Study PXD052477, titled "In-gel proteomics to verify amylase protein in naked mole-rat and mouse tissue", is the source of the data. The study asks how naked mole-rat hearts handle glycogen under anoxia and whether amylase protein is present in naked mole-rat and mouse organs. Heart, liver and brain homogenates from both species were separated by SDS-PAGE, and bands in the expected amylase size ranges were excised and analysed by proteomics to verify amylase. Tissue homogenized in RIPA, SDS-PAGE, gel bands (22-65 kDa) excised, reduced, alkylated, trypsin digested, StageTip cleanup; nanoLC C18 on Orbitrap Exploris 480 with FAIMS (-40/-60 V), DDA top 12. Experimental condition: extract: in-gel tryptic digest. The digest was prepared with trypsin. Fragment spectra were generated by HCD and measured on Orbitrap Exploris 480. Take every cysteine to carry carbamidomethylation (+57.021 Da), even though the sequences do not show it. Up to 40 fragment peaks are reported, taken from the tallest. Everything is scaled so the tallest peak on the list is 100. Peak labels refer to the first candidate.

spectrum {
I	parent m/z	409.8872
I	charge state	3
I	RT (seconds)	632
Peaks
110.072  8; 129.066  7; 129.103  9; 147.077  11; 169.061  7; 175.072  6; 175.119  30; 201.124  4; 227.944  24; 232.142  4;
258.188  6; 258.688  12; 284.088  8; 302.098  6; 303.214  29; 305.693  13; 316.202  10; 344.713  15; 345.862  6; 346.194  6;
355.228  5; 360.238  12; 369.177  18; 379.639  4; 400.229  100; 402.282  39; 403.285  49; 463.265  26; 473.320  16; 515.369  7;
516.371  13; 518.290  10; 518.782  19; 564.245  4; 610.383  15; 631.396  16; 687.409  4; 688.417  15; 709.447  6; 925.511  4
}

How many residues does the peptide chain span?
Residues: 11.

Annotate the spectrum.
mz,ion
175.119,y1
232.142,y2
360.238,y3
473.320,y4
610.383,y5
305.693,y5++
709.447,y6
355.228,y6++
463.265,y8++
175.072,b2
518.290,y9-H2O++
518.782,y9-NH3++
147.077,a2
110.072,imm(H)

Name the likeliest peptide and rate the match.
SSQSEVHLKGR
P(correct): 99%